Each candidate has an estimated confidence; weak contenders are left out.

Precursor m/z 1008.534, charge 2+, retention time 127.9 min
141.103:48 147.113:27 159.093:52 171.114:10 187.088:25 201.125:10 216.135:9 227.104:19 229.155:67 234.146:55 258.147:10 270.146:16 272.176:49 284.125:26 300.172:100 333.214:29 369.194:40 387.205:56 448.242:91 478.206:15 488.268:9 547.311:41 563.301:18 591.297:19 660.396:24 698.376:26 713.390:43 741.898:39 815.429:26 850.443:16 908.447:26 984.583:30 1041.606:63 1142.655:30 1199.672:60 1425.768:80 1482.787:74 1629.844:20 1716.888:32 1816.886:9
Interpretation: IWSFGPEGTGPNLLVDVSK
Posterior probability: 99%
Modified residues: none; Elemental formula: C93H142N22O28; Calculated mass: 2015.0364 Da; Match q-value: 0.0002; Precursor neutral mass: 2015.053 Da; Stretches of unproven order: I1-W2, P6-E7, P11-L13
Identified fragments:
147.113  y1+
159.093  imm W
216.135  y2-H2O+
227.104  int PE
234.146  y2+
272.176  a2+
284.125  int GPE
300.172  b2+
333.214  y3+
369.194  b3-H2O+
387.205  b3+
448.242  y4+
547.311  y5+
563.301  a5+
591.297  b5+
660.396  y6+
713.390  y14++
741.898  y15++
815.429  y16++
850.443  y17-NH3++
984.583  y9+
1041.606  y10+
1142.655  y11+
1199.672  y12+
1425.768  y14+
1482.787  y15+
1629.844  y16+
1716.888  y17+

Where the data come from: Organism(s): Nematostella vectensis. Proteolysis was carried out with trypsin. Instrument and fragmentation method: Q Exactive, HCD.